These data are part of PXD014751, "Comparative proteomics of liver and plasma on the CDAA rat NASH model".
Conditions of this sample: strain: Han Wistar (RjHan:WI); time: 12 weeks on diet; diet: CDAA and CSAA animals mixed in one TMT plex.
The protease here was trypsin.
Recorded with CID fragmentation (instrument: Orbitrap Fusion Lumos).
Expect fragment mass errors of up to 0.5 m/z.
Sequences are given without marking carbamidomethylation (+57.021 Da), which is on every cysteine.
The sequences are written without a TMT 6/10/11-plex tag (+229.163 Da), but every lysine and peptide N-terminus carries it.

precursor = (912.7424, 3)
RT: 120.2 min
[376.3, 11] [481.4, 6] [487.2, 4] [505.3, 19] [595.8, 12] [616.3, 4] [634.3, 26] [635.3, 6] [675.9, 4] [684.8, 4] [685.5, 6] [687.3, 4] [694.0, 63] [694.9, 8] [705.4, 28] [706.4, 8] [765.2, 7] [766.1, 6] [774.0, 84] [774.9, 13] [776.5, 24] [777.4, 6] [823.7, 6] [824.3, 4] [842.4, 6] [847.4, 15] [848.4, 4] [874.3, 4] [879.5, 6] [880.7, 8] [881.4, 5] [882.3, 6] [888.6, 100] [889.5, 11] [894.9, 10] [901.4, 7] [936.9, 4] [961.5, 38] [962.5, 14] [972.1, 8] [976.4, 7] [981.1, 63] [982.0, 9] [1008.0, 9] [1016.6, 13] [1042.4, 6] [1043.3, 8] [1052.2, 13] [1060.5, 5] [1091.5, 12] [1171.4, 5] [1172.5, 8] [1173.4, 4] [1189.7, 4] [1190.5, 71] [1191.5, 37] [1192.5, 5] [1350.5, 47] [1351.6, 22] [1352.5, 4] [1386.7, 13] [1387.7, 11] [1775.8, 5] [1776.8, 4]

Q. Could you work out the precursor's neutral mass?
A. Applying (m/z − 1.00728) × 3 yields 2735.205 Da.

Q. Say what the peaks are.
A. 376.3 (y1 +K), 505.3 (y2 +E), 634.3 (y3 +E), 705.4 (y4 +A), 776.5 (y5 +A), 961.5 (y7 +NA), 481.4 (y7^2+), 1060.5 (y8 +V), 1386.7 (y11 +PDN), 694.0 (y11^2+), 774.0 (y12^2+ +C), 823.7 (y13^2+ +V), 881.4 (y14^2+ +D), 976.4 (b6), 1091.5 (b7 +D), 1190.5 (b8 +V), 595.8 (b8^2+), 1350.5 (b9 +C), 1775.8 (b13), 888.6 (b13^2+), 981.1 (b15^2+ +NA), 1016.6 (b16^2+ +A), 1052.2 (b17^2+ +A), 487.2 (y2-H2O), 616.3 (y3-H2O), 687.3 (y4-H2O), 684.8 (y11-H2O^2+), 1172.5 (b8-H2O), 879.5 (b13-H2O^2+), 972.1 (b15-H2O^2+), 847.4 (y6 or b5), 635.3 (y3 13C), 706.4 (y4 13C), 777.4 (y5 13C), 962.5 (y7 13C), 1173.4 (b8-H2O 13C), 1191.5 (b8 13C), 1351.6 (b9 13C), 1387.7 (y11 13C), 1776.8 (b13 13C)

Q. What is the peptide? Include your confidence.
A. DEEEDEDVCPDNVNAAAEEK
ID confidence: 99%
Close rivals: none